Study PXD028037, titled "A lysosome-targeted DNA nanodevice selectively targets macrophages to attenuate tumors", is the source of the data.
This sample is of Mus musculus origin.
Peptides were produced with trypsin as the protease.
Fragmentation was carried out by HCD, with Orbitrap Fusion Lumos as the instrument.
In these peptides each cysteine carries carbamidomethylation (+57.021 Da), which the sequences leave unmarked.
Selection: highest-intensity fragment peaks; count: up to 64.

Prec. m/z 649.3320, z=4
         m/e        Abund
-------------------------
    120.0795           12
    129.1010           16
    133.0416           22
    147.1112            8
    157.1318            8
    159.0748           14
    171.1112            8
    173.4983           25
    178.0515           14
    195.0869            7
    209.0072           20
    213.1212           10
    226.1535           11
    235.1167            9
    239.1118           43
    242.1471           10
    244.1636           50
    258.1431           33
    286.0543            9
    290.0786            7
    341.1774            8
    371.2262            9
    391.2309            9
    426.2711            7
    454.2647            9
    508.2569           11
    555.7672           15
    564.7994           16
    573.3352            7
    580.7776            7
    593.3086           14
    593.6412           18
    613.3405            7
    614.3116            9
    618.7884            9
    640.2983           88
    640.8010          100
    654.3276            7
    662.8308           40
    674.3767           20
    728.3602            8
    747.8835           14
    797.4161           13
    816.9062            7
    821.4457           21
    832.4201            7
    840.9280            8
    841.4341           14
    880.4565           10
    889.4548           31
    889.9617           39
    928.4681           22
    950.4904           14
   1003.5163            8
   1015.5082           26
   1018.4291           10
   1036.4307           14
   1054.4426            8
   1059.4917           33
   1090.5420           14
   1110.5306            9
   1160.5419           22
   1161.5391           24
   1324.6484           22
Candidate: SAVLQTGCPSVGIPHSGYVSAHLEK
Match confidence: 99%
Close rivals: none
Mods: only the fixed ones
Formula: C113H180N32O36S
Precursor mass error: +1.2 ppm
Matched intensity: 33%
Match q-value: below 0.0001
Protein match: Vacuolar protein sorting-associated protein 18 homolog (Vps18, Q8R307)
Protein positions: 15-39
Protein's organism: Mus musculus
Measured neutral mass: 2593.299 Da
Assignments:
147.11  y1
1003.52  y9
1090.54  y10
614.31  y11 2+
1324.65  y12
662.83  y12 2+
747.88  y14 2+
797.42  y15 2+
840.93  y16 2+
889.45  y17 2+
593.31  y17 3+
159.07  b2
258.14  b3
371.23  b4
129.10  y1-H2O
832.42  y16-NH3 2+
880.46  y17-H2O 2+
341.18  PSVG internal
454.26  PSVGI internal
133.04  immonium C(cam)
593.64  y17 3+ iso1
841.43  y16 2+ iso1
889.96  y17 2+ iso1
Likely also present: HTMMFSATFPK, charge 2, m/z 649.31; its peaks: b2 239.11, y2 244.16, y3 391.23, b9 1054.44, y9 1059.49, y10 1160.54